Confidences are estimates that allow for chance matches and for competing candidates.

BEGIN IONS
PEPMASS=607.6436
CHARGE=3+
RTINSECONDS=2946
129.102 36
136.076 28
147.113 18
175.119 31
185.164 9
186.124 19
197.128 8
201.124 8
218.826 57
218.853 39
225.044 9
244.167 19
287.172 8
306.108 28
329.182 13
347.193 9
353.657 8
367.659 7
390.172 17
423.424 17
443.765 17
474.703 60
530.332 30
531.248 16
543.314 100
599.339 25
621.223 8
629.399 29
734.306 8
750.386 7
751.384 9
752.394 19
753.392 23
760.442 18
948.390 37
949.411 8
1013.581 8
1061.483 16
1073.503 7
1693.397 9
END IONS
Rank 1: DAHHC[+57.0215]LVDLMVTGKPK (confidence 99%)
Share of listed intensity explained: 32% | Taxon: Drosophila melanogaster
Peak labels:
y1 147.113
y2 244.167
y5 530.332
y6 629.399
y7 760.442
b5 621.223
b6 734.306
b6^2 367.659
b8^2 474.703
b9 1061.483
b9^2 531.248
y1-H2O 129.102
TGK internal 287.172

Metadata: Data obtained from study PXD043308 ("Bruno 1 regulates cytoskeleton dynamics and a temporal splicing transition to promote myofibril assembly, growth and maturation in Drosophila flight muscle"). The sample was obtained from Drosophila melanogaster. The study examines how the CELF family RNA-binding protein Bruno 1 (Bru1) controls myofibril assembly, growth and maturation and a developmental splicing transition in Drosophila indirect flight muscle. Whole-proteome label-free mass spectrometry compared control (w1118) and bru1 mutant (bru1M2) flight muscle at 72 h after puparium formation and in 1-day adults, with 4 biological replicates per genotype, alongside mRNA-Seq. Dissected flight muscle (30 flies per sample) processed with iST kit (trypsin); peptides separated on 25 cm C18 nanoLC column, 100 min gradient; Q Exactive HF, data-dependent top-10 acquisition, label-free. The sample: material: flight muscle. The sample was digested using trypsin. Spectra from Q Exactive HF, fragmentation method HCD.